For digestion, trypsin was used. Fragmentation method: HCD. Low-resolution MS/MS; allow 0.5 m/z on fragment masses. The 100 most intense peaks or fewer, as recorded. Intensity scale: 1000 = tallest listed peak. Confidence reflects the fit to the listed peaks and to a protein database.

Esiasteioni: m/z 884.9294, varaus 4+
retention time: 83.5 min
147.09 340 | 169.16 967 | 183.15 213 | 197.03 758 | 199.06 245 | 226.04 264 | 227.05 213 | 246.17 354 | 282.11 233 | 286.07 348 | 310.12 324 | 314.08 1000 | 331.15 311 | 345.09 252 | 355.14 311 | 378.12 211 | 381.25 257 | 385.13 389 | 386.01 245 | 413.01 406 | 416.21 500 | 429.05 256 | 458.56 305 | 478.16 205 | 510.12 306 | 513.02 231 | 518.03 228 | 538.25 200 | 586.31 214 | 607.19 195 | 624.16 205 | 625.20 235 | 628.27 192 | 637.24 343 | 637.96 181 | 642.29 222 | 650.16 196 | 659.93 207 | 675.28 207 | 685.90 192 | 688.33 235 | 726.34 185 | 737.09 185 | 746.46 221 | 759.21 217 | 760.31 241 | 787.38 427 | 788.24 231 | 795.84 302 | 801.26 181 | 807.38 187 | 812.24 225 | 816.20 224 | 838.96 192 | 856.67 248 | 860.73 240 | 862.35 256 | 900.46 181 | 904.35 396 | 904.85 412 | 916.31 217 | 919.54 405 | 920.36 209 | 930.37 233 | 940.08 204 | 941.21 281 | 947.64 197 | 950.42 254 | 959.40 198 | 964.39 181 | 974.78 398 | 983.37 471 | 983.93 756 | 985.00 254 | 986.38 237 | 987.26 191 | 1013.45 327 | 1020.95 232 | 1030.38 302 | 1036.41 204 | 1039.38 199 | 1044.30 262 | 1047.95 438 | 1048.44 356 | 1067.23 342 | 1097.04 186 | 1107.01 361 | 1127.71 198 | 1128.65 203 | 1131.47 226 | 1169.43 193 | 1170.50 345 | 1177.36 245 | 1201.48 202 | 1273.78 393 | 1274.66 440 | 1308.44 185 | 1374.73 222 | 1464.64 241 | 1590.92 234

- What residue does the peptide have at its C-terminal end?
  Lysine, K.

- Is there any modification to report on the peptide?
  Yes. Modification entry: cyclised carbamidomethylation on C1 and carbamidomethylation on C18.

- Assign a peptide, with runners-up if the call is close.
    C(pyrocam)GLVPVLAENYENEGTGC(cam)TDTPEKGYLAVAVVK (high)

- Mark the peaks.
  m/z 147.09: y1+
m/z 246.17: y2+
m/z 286.07: a3+
m/z 314.08: b3+
m/z 345.09: y3+
m/z 416.21: y4+
m/z 510.12: b5+
m/z 586.31: y6+
m/z 637.24: y18+++ or y12++
m/z 904.85: y17++
m/z 919.54: y9+
m/z 920.36: y9+ 13C
m/z 983.93: y19++
m/z 1036.41: b10+
m/z 1047.95: y20++
m/z 1169.43: y22++
m/z 1273.78: y12+
m/z 1308.44: y24++
m/z 1374.73: y13+
m/z 1464.64: y27++
m/z 1590.92: y15+

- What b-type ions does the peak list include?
  b3, b5 and b10.

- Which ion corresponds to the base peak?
  Ion b3+ is the peak at m/z 314.08: the first 3 residues (CGL), charge 1+.